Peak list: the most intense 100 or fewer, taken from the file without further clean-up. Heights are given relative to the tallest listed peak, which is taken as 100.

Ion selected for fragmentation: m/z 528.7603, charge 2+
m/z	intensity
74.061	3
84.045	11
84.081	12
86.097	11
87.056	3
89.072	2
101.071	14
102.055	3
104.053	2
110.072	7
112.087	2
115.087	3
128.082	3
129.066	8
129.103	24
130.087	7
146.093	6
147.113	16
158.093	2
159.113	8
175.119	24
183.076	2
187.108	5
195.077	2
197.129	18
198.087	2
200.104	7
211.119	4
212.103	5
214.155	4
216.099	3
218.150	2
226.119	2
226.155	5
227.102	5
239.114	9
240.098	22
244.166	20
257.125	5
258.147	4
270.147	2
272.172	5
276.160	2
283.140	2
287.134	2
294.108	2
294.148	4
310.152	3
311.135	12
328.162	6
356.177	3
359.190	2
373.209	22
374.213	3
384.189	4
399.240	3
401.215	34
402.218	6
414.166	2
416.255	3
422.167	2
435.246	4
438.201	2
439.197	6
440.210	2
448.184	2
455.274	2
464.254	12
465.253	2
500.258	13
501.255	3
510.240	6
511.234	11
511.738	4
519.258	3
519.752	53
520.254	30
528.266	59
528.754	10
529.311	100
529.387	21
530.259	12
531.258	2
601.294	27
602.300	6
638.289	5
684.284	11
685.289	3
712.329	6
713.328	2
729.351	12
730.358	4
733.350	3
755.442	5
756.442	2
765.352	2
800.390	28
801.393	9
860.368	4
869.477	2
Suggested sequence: QQAQAEPER (99%)
Chemical formula: C42H69N15O17
Calculated mass: 1055.4996 Da
Mass error: +6.1 ppm
Share of listed intensity explained: 41%
Protein: Autophagy-related protein 9A (ATG9A, Q7Z3C6)
Protein positions: 719-727
Taxon: Homo sapiens
Precursor neutral mass: 1055.506 Da
Order taken from the database: A5-E6, P7-E8
Matched peaks:
519.752: precursor-H2O++
401.215: y3
520.254: precursor-H2O++ isotope
800.390: y7
601.294: y5
175.119: y1
240.098: b2-NH3
101.071: a1
311.135: b3-NH3
729.351: y6
84.045: Imm-E-H2O
528.754: precursor++
239.114: b2-H2O
801.393: y7 isotope
200.104: internal-QA
328.162: b3
602.300: y5 isotope
402.218: y3 isotope
712.329: y6-NH3
439.197: b4-NH3
257.125: b2
638.289: b6-H2O
227.102: internal-EP
384.189: y3-NH3
730.358: y6 isotope
310.152: b3-H2O
356.177: y6-H2O++
102.055: Imm-E
287.134: y2-NH3
158.093: y1-NH3
713.328: y6-NH3 isotope
112.087: Imm-R-NH3

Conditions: Sample species: Homo sapiens. Sample conditions: material: cells; extract: anti-Flag immunoprecipitation. The peptides result from digestion with trypsin. Data were collected with HCD fragmentation on Q Exactive HF.